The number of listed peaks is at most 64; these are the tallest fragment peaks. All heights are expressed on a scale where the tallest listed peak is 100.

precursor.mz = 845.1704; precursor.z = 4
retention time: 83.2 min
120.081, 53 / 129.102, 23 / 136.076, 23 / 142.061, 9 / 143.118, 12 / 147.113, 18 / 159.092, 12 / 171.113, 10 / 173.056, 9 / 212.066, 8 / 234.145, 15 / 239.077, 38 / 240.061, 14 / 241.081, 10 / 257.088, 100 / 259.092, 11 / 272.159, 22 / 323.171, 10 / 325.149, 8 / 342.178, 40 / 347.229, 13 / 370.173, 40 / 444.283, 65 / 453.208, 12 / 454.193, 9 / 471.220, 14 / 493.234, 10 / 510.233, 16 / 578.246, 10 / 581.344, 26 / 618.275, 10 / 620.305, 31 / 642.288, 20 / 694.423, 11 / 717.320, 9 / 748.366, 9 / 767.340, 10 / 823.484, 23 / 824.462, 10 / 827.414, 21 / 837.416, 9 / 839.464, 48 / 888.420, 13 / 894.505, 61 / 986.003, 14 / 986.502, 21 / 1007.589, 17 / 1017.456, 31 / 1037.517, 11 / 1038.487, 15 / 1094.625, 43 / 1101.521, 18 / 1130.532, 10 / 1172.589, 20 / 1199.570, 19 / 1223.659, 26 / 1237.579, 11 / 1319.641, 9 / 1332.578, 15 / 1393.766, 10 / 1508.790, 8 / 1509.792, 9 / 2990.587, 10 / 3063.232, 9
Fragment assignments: 129.10 -> y1-H2O; 136.08 -> Y immonium; 143.12 -> int. GL-CO; 147.11 -> y1; 171.11 -> int. GL; 173.06 -> int. DG; 239.08 -> b2-H2O; 240.06 -> b2-NH3; 257.09 -> b2; 272.16 -> int. ITG; 342.18 -> a3; 347.23 -> y3; 370.17 -> b3; 444.28 -> y4; 453.21 -> b4-H2O; 454.19 -> b4-NH3; 471.22 -> b4; 510.23 -> b5-H2O; 578.25 -> int. PTTYD; 581.34 -> y5; 694.42 -> y6; 837.42 -> b8-H2O; 894.51 -> y8; 986.00 -> y18²⁺; 986.50 -> y18²⁺ 13C; 1007.59 -> y9; 1094.63 -> y10; 1101.52 -> b10-CH4SO; 1223.66 -> y11; 1319.64 -> y23²⁺; 1393.77 -> y13; 1508.79 -> y14; 1509.79 -> y14 13C
Proposed peptide: (+27.99)-NNITGLVDYM(+15.99)KNPTTYDGLESIAEIHPSIK - probable
Modified residues: formylation on the N-terminus and oxidation on M10; Monoisotopic mass: 3376.6497 Da; Precursor error: +0.8 ppm; Explained intensity: 61%; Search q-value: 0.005; Protein: Photosystem II cytochrome c550 (psbV, A0A6B7IKI5); Protein positions: 89-118; Measured neutral mass: 3376.652 Da

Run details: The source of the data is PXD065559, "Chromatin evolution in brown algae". Experimental condition: organism: Undaria pinnatifida; medium: Provasoli enriched seawater; extract: acid-extracted histones, in-gel trypsin digest; method: Orbitrap Astral, data-dependent acquisition. The proteins underwent trypsin digestion. The fragments were produced by HCD.